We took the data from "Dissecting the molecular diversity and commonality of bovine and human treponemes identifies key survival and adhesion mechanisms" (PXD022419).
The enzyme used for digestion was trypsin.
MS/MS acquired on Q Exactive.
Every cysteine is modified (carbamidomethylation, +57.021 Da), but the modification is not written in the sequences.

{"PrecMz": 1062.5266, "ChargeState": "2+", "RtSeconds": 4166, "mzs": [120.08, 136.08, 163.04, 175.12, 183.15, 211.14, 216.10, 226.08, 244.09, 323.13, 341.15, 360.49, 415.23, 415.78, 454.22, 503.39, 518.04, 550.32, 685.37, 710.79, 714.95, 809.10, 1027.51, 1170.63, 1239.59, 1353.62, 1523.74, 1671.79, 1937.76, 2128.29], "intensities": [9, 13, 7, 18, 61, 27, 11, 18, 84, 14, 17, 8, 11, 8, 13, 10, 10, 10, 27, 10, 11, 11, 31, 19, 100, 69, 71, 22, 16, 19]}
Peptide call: ENPIFGINPDNIDFYTVR - very high
Elemental formula: C97H142N24O30
Theoretical neutral mass: 2123.0324 Da
Mass error: +3.0 ppm
Cleavages seen: 9 of 17
Observed mass: 2123.039 Da
Residues the ladder does not order: E1-N2, G6-I7, P9-D10, N11-D13, F14-V17
Peak identities: 175.12 -> y1, 685.37 -> y5, 1027.51 -> y8, 1239.59 -> y10, 1353.62 -> y11, 1523.74 -> y13, 244.09 -> b2, 341.15 -> b3, 454.22 -> b4, 226.08 -> b2-H2O, 323.13 -> b3-H2O, 216.10 -> a2, 183.15 -> int. PI-CO, 211.14 -> int. PI, 415.23 -> int. PIFG, 120.08 -> immonium F, 136.08 -> immonium Y